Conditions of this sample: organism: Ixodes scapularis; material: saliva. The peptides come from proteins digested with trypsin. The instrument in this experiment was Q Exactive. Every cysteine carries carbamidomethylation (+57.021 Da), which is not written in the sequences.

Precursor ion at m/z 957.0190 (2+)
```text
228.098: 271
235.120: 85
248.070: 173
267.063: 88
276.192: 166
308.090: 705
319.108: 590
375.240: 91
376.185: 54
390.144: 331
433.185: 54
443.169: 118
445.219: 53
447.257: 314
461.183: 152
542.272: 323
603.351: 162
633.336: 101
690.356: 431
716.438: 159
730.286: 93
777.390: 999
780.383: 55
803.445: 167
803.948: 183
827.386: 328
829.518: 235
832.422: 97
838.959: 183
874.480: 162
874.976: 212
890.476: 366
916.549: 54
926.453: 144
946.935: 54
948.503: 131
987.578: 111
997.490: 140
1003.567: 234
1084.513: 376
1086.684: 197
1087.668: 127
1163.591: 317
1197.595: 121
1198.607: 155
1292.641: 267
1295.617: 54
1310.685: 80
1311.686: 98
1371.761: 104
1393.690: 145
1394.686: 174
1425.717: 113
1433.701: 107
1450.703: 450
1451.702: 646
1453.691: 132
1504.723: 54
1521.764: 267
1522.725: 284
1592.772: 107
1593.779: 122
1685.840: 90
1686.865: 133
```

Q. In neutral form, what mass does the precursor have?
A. A neutral mass of 1912.023 Da follows from (m/z − 1.00728) × 2.

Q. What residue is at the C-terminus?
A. Phenylalanine, symbol F.

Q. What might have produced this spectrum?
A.
  KVFLDLLSAVGNNPHAAF (confidence 99%)

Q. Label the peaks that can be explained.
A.
375.240	b3
376.185	internal-FLD
445.219	y4
542.272	y5
603.351	b5
716.438	b6
803.445	b15++
803.948	b15++ iso1
827.386	y8
829.518	b7
838.959	b16++
874.480	b17++
874.976	b17++ iso1
916.549	b8
926.453	y9
948.503	p-NH3++
987.578	b9
997.490	y10
1084.513	y11
1197.595	y12
1198.607	y12 iso1
1310.685	y13
1311.686	y13 iso1
1371.761	b13
1425.717	y14
1521.764	y15-NH3
1685.840	y16

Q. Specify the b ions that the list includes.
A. b3, b5, b6, b7, b8, b9, b13, b15, b16 and b17.